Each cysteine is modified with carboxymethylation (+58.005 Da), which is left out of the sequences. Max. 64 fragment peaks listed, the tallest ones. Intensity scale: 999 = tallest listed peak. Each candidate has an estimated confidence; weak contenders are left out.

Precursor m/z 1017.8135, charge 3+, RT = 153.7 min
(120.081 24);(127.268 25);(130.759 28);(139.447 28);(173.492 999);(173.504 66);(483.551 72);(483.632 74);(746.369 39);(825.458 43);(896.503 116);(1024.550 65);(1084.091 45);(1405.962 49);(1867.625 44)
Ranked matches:
1. CPSGPGTFTFQTAQGNDIFQAVETAIHR | 60%
Precursor neutral mass: 3050.419 Da
Annotation:
- 825.46: y7
- 896.50: y8
- 1024.55: y9
- 120.08: immonium F

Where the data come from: Sample origin: Homo sapiens. Conditions of this sample: material: immortalized podocytes, streptavidin pulldown; treatment: BioID bait Rac1; genotype: wild type. The proteins had been digested by trypsin. Instrument = Orbitrap Fusion.